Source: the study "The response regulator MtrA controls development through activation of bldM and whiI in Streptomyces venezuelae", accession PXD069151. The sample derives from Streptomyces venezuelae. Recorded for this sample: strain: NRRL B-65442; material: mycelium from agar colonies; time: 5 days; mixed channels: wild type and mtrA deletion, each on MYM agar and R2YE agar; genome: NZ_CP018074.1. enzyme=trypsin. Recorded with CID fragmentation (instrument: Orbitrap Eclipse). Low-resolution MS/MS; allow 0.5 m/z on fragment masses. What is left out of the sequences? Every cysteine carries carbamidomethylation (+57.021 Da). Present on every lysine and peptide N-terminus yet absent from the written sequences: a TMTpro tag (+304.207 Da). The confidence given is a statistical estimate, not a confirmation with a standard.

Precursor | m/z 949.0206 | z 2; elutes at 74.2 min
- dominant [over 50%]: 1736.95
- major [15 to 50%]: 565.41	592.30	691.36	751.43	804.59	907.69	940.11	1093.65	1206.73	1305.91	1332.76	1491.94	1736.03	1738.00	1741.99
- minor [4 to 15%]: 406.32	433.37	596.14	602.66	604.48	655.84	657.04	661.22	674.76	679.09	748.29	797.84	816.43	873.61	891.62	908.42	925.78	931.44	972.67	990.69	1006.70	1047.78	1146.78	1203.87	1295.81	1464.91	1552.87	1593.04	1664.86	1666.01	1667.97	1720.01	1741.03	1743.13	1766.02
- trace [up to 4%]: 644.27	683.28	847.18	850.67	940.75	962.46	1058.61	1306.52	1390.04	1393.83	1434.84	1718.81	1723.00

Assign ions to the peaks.
940.11 (precursor-18^2) | 907.69 (y_9) | 1491.94 (y_15) | 1093.65 (y_11) | 1332.76 (b_11) | 804.59 (b_5) | 1206.73 (y_12) | 592.30 (b_3) | 691.36 (b_4) | 1305.91 (y_13) | 565.41 (y_5) | 751.43 (y_7) | 972.67 (b_7-18) | 1006.70 (y_10) | 990.69 (b_7) | 1146.78 (b_9) | 1047.78 (b_8) | 891.62 (b_6) | 406.32 (b_1) | 1666.01 (b_14) | 873.61 (b_6-18) | 1552.87 (b_13) | 1203.87 (b_10) | 850.67 (y_8) | 1723.00 (b_15) | 1434.84 (y_14)

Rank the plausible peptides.
TGEVLSVGVGEGYLGR
ID confidence: high, 99%

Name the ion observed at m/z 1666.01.
The signal at m/z 1666.01 is annotated b_14: the first 14 residues (TGEVLSVGVGEGYL), charge 1+.

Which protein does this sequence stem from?
ATP synthase subunit alpha (atpA, A0A5P2ANE4), residues 95 to 110.

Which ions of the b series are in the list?
b1, b3, b4, b5, b6, b7, b8, b9, b10, b11, b13, b14 and b15.